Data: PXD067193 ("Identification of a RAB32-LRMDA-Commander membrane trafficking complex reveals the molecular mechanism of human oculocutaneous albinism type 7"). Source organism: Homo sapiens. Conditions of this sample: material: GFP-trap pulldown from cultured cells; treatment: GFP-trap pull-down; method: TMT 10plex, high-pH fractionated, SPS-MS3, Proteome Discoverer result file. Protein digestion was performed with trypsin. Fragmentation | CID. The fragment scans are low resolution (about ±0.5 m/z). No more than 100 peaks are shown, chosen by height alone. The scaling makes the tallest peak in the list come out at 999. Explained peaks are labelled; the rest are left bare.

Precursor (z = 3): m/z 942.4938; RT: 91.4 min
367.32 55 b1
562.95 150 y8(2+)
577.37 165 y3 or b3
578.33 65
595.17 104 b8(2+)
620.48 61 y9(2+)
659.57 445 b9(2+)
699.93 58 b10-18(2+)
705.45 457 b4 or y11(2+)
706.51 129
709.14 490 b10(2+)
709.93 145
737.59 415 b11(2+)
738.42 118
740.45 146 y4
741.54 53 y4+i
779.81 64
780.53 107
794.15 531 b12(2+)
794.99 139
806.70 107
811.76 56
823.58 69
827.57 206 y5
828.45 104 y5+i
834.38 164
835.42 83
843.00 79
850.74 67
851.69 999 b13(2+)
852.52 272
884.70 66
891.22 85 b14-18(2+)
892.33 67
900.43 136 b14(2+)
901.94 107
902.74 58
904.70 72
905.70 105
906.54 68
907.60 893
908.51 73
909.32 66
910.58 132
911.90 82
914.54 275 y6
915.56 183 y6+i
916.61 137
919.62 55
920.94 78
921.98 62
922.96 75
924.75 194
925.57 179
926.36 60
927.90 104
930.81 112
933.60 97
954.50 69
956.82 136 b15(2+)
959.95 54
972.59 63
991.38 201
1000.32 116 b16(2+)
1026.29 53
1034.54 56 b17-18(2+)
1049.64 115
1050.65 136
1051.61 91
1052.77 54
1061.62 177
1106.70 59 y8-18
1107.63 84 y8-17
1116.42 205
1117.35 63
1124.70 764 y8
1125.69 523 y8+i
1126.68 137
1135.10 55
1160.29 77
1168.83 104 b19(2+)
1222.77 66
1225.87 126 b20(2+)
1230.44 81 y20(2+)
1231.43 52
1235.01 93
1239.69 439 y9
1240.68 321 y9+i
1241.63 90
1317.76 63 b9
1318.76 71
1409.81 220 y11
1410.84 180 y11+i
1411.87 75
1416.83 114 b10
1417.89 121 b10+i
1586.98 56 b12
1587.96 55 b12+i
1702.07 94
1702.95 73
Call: [+229.1629]-HPLQPEEQEVGIDPLSSYSNK[+229.1629]
Assignment confidence: 99%
Lower-ranked matches: none in contention
Molecular formula: C119[13C]8H199N29[15N]2O41
Monoisotopic mass: 2824.4649 Da
Error: -1.9 ppm
Intensity explained: 56%
Cleavages seen: 13 of 20
Protein match: TBC1 domain family member 5 (TBC1D5, Q92609)
Protein's organism: Homo sapiens
Measured neutral mass: 2824.460 Da
Residues the ladder does not order: P2-Q8, Y18-S19